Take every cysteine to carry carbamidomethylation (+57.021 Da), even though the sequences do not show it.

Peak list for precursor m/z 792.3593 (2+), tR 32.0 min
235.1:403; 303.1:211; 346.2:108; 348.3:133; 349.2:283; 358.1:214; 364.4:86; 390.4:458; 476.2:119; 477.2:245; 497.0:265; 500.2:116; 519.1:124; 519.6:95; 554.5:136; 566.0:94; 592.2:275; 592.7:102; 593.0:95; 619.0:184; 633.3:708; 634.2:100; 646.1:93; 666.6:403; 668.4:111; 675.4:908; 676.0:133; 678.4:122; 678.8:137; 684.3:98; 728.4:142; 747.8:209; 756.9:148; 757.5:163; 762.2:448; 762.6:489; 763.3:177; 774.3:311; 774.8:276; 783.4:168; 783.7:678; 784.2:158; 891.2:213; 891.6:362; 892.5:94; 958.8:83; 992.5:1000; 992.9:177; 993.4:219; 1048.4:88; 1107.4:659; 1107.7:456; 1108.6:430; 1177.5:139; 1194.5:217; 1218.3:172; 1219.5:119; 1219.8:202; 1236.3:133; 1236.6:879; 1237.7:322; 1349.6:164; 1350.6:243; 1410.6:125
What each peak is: b2+ 235.1; y2+ 303.1; b3+ 348.3; y3+ 390.4; b4+ 477.2; y8++ 497.0; y4+ 519.1; y9++ 554.5; b5+ 592.2; y10++ 619.0; y5+ 633.3; y5+ iso1 634.2; y11++ or b6-H2O+ 675.4; y12++ 756.9; y6+ 762.6; precursor-H2O++ 783.7; y7+ 891.6; y7+ iso1 892.5; y8+ 992.5; b9-NH3+ 1048.4; y9+ 1107.4; b10-NH3+ 1177.5; b10+ 1194.5; y10+ 1236.6; y10+ iso1 1237.7; y11+ 1349.6
Rank 1: AYLEDTEENESKR (secure, 99%)
Modifications: none | Calculated monoisotopic mass: 1582.7111 Da | Backbone bonds with an ion: 11 of 12 | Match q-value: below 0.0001 | From protein: Uncharacterized protein (AB1Y20_003908, A0AB34J558) | Precursor neutral mass: 1582.704 Da | Order not fixed by the main ion series: K12-R13

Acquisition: The material is from Prymnesium parvum. Sample details: strain: 12B1; material: lyophilized cell pellet; extract: tryptic peptides (urea/SDS lysate). The protease here was trypsin. Instrument and fragmentation method: Orbitrap Fusion, CID. MS2 resolution: low (0.5 m/z tolerance).